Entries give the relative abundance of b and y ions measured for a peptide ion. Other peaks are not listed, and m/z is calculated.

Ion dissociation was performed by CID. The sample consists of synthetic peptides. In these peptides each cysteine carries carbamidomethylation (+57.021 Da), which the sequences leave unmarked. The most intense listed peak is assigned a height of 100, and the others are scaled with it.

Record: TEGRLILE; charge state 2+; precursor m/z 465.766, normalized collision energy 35
[148.060, 27] = y1, [231.098, 26] = b2, [261.145, 71] = y2, [279.156, 1] = b5^2+, [322.211, 4] = y5^2+,
[335.698, 5] = b6^2+, [374.229, 13] = y3, [392.240, 44] = b7^2+, [415.243, 3] = y7^2+, [444.220, 8] = b4,
[487.313, 3] = y4, [557.304, 10] = b5, [643.414, 1] = y5, [670.388, 100] = b6, [700.435, 77] = y6,
[783.472, 83] = b7, [829.478, 1] = y7

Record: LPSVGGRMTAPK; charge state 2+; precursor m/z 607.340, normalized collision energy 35
[211.144, 3] = b2, [244.166, 22] = y2, [298.176, 3] = b3, [315.203, 5] = y3, [380.710, 1] = y7^2+,
[397.245, 5] = b4, [409.221, 1] = y8^2+, [416.250, 3] = y4, [450.242, 2] = b9^2+, [454.266, 1] = b5,
[458.755, 5] = y9^2+, [485.761, 7] = b10^2+, [502.271, 19] = y10^2+, [534.287, 12] = b11^2+, [547.291, 3] = y5,
[550.798, 100] = y11^2+, [667.389, 5] = b7, [703.392, 1] = y6, [760.413, 10] = y7, [798.429, 2] = b8,
[817.435, 34] = y8, [899.477, 9] = b9, [916.503, 7] = y9, [970.514, 56] = b10, [1003.535, 20] = y10,
[1067.567, 7] = b11, [1100.588, 2] = y11

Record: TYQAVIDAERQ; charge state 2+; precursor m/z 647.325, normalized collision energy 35
[303.178, 23] = y2, [393.177, 5] = b3, [432.220, 22] = y3, [464.214, 19] = b4, [503.257, 30] = y4,
[515.270, 2] = y9^2+, [563.282, 44] = b5, [574.291, 52] = b10^2+, [618.284, 78] = y5, [676.366, 29] = b6,
[731.368, 100] = y6, [791.393, 20] = b7, [830.437, 52] = y7, [862.430, 10] = b8, [901.474, 27] = y8,
[991.473, 20] = b9, [1147.574, 92] = b10

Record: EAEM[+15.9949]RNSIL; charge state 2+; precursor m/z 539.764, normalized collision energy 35
[201.087, 2] = b2, [245.186, 9] = y2, [330.130, 2] = b3, [332.218, 1] = y3, [374.158, 4] = b6^2+,
[375.202, 1] = y6^2+, [417.674, 6] = b7^2+, [439.724, 8] = y7^2+, [446.261, 2] = y4, [474.216, 100] = b8^2+,
[477.165, 1] = b4, [602.362, 5] = y5, [633.266, 3] = b5, [747.309, 3] = b6, [749.397, 5] = y6,
[834.341, 9] = b7, [878.440, 2] = y7, [947.425, 6] = b8

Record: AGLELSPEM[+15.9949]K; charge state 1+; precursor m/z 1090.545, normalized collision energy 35
[423.191, 11] = y3, [484.277, 3] = b5, [520.244, 100] = y4, [571.309, 14] = b6, [607.276, 40] = y5,
[668.361, 4] = b7, [720.360, 31] = y6, [797.404, 20] = b8, [849.402, 9] = y7, [944.439, 80] = b9,
[962.486, 28] = y8, [1019.508, 3] = y9

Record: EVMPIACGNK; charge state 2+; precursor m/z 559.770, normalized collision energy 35
[229.118, 13] = b2, [261.156, 5] = y2, [318.177, 6] = y3, [331.668, 7] = y6^2+, [360.159, 16] = b3,
[380.195, 74] = y7^2+, [445.715, 45] = y8^2+, [478.208, 14] = y4, [495.249, 2] = y9^2+, [549.245, 32] = y5,
[641.333, 3] = b6, [662.329, 3] = y6, [759.382, 100] = y7, [801.363, 2] = b7, [858.385, 2] = b8,
[890.422, 21] = y8, [972.428, 3] = b9

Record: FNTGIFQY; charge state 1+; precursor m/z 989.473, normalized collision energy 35
[310.140, 4] = y2, [363.166, 6] = b3, [420.188, 4] = b4, [457.208, 31] = y3, [533.272, 38] = b5,
[570.292, 3] = y4, [627.314, 14] = y5, [680.340, 35] = b6, [728.361, 70] = y6, [808.399, 100] = b7,
[842.404, 4] = y7

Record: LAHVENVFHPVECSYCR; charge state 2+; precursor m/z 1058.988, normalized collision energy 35
[322.187, 4] = b3, [421.256, 5] = b4, [498.213, 2] = y3, [550.298, 7] = b5, [585.245, 3] = y4,
[664.341, 7] = b6, [727.321, 1] = y11^2+, [745.276, 18] = y5, [763.410, 25] = b7, [784.343, 2] = y12^2+,
[848.864, 2] = y13^2+, [874.318, 13] = y6, [898.398, 9] = y14^2+, [910.478, 31] = b8, [966.928, 37] = y15^2+,
[973.387, 3] = y7, [1002.446, 7] = y16^2+, [1047.537, 42] = b9, [1070.439, 100] = y8, [1144.590, 2] = b10,
[1207.498, 50] = y9, [1243.658, 9] = b11, [1354.567, 42] = y10, [1372.701, 10] = b12, [1453.635, 10] = y11,
[1532.731, 1] = b13, [1567.678, 13] = y12, [1696.721, 12] = y13, [1795.789, 4] = y14, [1942.857, 2] = b16

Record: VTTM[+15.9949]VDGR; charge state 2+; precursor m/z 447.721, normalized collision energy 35
[175.119, 12] = y1, [201.123, 25] = b2, [232.140, 45] = y2, [297.139, 5] = y5^2+, [302.171, 5] = b3,
[347.167, 100] = y3, [398.187, 35] = y7^2+, [548.275, 18] = b5, [593.271, 20] = y5, [663.302, 18] = b6,
[694.319, 70] = y6, [720.323, 5] = b7, [795.367, 8] = y7

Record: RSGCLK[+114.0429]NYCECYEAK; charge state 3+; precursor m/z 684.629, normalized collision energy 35
[218.150, 16] = y2, [244.140, 3] = b2, [301.162, 4] = b3, [335.647, 2] = y5^2+, [347.193, 6] = y3,
[400.168, 3] = y6^2+, [408.711, 22] = b6^2+, [461.193, 19] = b4, [465.732, 13] = b7^2+, [480.184, 10] = y7^2+,
[510.256, 14] = y4, [547.264, 39] = b8^2+, [561.715, 17] = y8^2+, [574.277, 78] = b5, [618.737, 22] = y9^2+,
[627.279, 39] = b9^2+, [670.286, 30] = y5, [691.801, 5] = b10^2+, [739.806, 8] = y10^2+, [771.816, 7] = b11^2+,
[796.348, 4] = y11^2+, [799.329, 63] = y6, [816.414, 36] = b6, [853.348, 11] = b12^2+, [876.363, 1] = y12^2+,
[904.874, 6] = y13^2+, [917.869, 28] = b13^2+, [930.457, 16] = b7, [948.390, 2] = y14^2+, [953.387, 22] = b14^2+,
[959.360, 100] = y7, [1093.521, 7] = b8, [1122.423, 33] = y8, [1236.466, 29] = y9, [1253.551, 1] = b9,
[1382.594, 1] = b10